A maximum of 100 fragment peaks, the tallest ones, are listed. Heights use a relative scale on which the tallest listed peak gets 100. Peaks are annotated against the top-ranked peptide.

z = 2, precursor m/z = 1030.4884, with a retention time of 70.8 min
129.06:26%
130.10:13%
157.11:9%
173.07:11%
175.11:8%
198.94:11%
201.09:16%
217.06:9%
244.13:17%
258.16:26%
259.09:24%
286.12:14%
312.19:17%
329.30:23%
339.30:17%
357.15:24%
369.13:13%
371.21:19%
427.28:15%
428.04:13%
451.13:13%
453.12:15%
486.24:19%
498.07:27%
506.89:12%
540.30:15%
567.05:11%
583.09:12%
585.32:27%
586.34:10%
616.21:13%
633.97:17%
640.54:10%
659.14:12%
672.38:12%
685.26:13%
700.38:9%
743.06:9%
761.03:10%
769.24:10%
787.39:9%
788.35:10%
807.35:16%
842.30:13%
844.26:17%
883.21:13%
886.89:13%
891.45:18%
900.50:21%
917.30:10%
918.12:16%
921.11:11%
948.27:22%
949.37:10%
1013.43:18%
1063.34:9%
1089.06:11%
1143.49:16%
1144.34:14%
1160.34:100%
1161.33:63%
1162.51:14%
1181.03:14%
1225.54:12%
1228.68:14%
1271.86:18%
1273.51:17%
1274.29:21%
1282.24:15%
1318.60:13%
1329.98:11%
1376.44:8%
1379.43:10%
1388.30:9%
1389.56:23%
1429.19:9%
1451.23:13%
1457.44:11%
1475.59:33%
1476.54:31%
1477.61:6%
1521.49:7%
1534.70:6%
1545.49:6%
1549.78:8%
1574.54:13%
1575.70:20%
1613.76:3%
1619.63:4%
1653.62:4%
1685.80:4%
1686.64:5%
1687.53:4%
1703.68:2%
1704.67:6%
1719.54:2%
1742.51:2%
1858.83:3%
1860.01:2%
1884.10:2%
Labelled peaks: [(948.27, "y8"), (1063.34, "y9"), (1160.34, "y10"), (1273.51, "y11"), (1475.59, "y13"), (1574.54, "y14"), (1703.68, "y15"), (201.09, "b2"), (258.16, "b3"), (357.15, "b4"), (486.24, "b5"), (585.32, "b6"), (672.38, "b7"), (787.39, "b8"), (900.50, "b9"), (129.06, "y1-H2O"), (616.21, "y5-H2O"), (1685.80, "y15-H2O"), (1686.64, "y15-NH3"), (769.24, "b8-H2O"), (173.07, "a2"), (586.34, "b6 isotope"), (949.37, "y8 isotope"), (1161.33, "y10 isotope"), (1476.54, "y13 isotope"), (1687.53, "y15-NH3 isotope")]
Ranked matches:
  SLGVEVSDLPDTNVEEDNK 99%
Mods: none
Calculated monoisotopic mass: 2058.9593 Da
Protein match: Endoplasmic reticulum transmembrane protein (bcap31.L, Q6DFT8)
Protein positions: 162-180
Order taken from the database: S1-L2, T12-K19

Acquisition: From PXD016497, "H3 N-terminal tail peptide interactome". Sample organism: Xenopus laevis. The peptides come from proteins digested with trypsin. Fragment spectra were generated by HCD and measured on Orbitrap Fusion. Fragment m/z values are accurate only to about 0.5.